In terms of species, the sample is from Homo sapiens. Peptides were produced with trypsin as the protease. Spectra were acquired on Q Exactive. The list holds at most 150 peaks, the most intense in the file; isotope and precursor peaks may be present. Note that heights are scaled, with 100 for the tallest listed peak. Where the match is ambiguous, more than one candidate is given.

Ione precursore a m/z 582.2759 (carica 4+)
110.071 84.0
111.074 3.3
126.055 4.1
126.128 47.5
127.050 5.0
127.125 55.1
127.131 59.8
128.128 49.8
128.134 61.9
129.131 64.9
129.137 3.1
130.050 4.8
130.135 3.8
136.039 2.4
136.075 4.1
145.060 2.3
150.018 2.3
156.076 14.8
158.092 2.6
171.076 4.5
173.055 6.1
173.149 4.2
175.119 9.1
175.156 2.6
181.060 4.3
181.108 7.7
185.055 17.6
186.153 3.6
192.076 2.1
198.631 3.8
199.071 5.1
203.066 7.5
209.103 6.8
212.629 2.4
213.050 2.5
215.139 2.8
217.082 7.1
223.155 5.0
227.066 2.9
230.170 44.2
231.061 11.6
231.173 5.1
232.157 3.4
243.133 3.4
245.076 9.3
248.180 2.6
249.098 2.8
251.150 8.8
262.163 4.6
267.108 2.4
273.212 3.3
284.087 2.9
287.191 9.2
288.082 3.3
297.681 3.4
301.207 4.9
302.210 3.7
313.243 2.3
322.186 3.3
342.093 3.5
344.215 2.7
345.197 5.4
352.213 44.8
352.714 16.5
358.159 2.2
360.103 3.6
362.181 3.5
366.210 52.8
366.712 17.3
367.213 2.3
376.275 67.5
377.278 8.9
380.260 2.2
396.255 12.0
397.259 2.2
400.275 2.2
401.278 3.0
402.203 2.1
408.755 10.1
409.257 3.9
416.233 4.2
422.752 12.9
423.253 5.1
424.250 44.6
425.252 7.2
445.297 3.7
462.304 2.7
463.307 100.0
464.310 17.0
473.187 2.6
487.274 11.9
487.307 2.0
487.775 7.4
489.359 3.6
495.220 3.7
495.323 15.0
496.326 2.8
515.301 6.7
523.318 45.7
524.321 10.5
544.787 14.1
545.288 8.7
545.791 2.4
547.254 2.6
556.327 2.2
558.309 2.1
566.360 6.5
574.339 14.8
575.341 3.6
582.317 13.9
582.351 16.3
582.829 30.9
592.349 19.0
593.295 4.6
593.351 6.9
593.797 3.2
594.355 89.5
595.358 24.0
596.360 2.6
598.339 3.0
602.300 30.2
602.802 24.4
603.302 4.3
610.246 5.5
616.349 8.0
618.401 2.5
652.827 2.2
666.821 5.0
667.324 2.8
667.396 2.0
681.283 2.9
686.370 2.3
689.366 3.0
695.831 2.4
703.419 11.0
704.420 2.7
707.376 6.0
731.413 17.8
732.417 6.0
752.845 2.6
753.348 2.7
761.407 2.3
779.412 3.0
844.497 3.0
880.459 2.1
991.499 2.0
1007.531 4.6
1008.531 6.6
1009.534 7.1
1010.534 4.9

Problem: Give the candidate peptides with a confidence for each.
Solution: (tmt)-GHVAHLEDDEGDDDESK(tmt) (0.99)

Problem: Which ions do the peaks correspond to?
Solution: Imm-H at 110.071, Imm-H M+1 at 111.074, reporter ion at 126.128, reporter ion at 127.125, reporter ion at 127.131, reporter ion at 128.128, reporter ion at 128.134, reporter ion at 129.131, reporter ion at 129.137, reporter ion at 130.135, int GD-CO at 145.060, int GD at 173.055, int AH-CO at 181.108, int ES-H2O at 199.071, int DD-CO at 203.066, int AH at 209.103, b2++ at 212.629, int LE-CO at 215.139, int ES at 217.082, y2-H2O++ at 223.155, int ED-H2O at 227.066, cleaved tag at 230.170, int DD at 231.061, cleaved tag M+1 at 231.173, y2++ at 232.157, int LE at 243.133, int ED at 245.076, int HL at 251.150, b3++ at 262.163, b1 at 287.191, int GDD at 288.082, b4++ at 297.681, int AHL at 322.186, int EDD-H2O at 342.093, int LED at 358.159, int EDD at 360.103, b5++ at 366.210, b5++ M+1 at 366.712, b5++ M+2 at 367.213, y1 at 376.275, y1 M+1 at 377.278, a2 at 396.255, a2 M+1 at 397.259, b6++ at 422.752, b6++ M+1 at 423.253, b2 at 424.250, b2 M+1 at 425.252, y2-H2O at 445.297, y2 at 463.307, y2 M+1 at 464.310, int LEDD at 473.187, b7++ at 487.274, b7++ M+1 at 487.775, int HLED at 495.220, a3 at 495.323, a3 M+1 at 496.326, b3 at 523.318, b3 M+1 at 524.321, b8++ at 544.787, b8++ M+1 at 545.288, b8++ M+2 at 545.791, a4 at 566.360, y3-H2O at 574.339, y3-H2O M+1 at 575.341, y3 at 592.349, b9-H2O++ at 593.295, y3 M+1 at 593.351, b9-H2O++ M+1 at 593.797, b4 at 594.355, b4 M+1 at 595.358, b4 M+2 at 596.360, b9++ at 602.300, b9++ M+1 at 602.802, b9++ M+2 at 603.302, b10++ at 666.821, b10++ M+1 at 667.324, y4-H2O at 689.366, a5 at 703.419, a5 M+1 at 704.420, y4 at 707.376, b5 at 731.413, b5 M+1 at 732.417, b12++ at 752.845, b12++ M+1 at 753.348, b6 at 844.497

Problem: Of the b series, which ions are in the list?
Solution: b1, b2, b3, b4, b5, b6, b7, b8, b9, b10 and b12.

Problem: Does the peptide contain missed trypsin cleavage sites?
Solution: No.

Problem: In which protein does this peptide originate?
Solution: Mitogen-activated protein kinase kinase kinase kinase 3 (MAP4K3, Q8IVH8), residues 407 to 423.

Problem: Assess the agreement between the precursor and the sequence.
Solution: The expected m/z is 582.2763, making the error -0.8 ppm.